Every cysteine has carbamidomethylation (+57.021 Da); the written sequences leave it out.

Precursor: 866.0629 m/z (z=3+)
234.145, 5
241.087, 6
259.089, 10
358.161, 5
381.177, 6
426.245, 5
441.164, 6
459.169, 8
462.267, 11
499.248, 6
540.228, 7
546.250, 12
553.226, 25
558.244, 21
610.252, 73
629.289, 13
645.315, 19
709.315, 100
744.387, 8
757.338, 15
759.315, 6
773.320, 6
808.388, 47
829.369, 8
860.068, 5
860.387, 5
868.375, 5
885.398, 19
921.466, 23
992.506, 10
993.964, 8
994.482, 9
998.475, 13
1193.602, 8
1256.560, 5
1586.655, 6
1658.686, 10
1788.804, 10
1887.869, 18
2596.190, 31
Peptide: EAEEVAQQIEEM[+15.9949]GGSALVVGGDM[+15.9949]SK [0.99]
Modified residues: oxidation on M12 and oxidation on M23
Monoisotopic mass: 2595.1680 Da
Intensity explained: 85%
Bond coverage: 16 of 24
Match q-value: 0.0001
Observed mass: 2595.167 Da
Order taken from the database: E1-E4, G13-S15, G21-D22, S24-K25
Matched peaks: 234.145 y2; 358.161 internal EEV; 381.177 y3; 441.164 b4-H2O; 459.169 b4; 540.228 b5-H2O; 546.250 y6-CH4SO; 553.226 y5; 558.244 b5; 610.252 y6; 629.289 b6; 709.315 y7; 744.387 y8-CH4SO; 757.338 b7; 808.388 y8; 860.068 p-H2O 3+; 860.387 p-NH3 3+; 868.375 b8-NH3; 885.398 b8; 921.466 y9; 992.506 y10; 998.475 b9; 1193.602 y13; 1256.560 b11; 1586.655 b15-H2O; 1658.686 b16-NH3; 1788.804 b17; 1887.869 b18; 2596.190 p

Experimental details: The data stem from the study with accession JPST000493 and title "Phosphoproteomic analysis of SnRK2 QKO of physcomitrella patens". The sample: organism: Physcomitrella patens. Proteins were digested with trypsin. Spectrometer: TripleTOF 5600.